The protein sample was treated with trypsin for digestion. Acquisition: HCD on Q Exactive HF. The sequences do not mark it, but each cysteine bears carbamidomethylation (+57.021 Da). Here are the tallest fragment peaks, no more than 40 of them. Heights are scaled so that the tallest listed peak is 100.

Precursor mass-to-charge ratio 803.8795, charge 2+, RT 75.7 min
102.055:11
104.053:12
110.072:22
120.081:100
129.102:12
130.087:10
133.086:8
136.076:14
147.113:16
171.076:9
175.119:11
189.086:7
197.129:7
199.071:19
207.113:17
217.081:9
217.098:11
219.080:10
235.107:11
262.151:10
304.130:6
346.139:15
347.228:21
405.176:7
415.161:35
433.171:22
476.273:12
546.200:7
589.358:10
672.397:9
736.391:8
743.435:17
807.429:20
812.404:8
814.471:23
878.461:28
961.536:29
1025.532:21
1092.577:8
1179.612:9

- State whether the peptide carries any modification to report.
  Yes. Mods: oxidation on M9.

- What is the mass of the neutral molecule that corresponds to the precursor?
  1605.744 Da, from (m/z − 1.00728) × 2.

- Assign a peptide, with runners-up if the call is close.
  {"ESFSMFAAM(ox)LESLK": 0.99}

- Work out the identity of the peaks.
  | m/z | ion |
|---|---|
| 102.055 | a1 |
| 104.053 | imm. M |
| 120.081 | imm. F |
| 129.102 | y1-H2O |
| 130.087 | y1-NH3 |
| 147.113 | y1 |
| 189.086 | a2 |
| 199.071 | b2-H2O |
| 207.113 | int. SF-CO |
| 217.081 | b2 |
| 217.098 | int. SF-H2O |
| 219.080 | int. SM |
| 235.107 | int. SF |
| 346.139 | b3-H2O |
| 347.228 | y3 |
| 433.171 | b4-H2O |
| 476.273 | y4 |
| 589.358 | y5 |
| 672.397 | y6-CH4SO |
| 736.391 | y6 |
| 743.435 | y7-CH4SO |
| 807.429 | y7 |
| 814.471 | y8-CH4SO |
| 878.461 | y8 |
| 961.536 | y9-CH4SO |
| 1025.532 | y9 |
| 1092.577 | y10-CH4SO |
| 1179.612 | y11-CH4SO |

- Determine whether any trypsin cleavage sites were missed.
  Zero.

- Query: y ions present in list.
  y1, y3, y4, y5, y6, y7, y8 and y9.

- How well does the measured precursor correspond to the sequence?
  The calculated value is m/z 803.8782, and the resulting error is +1.6 ppm.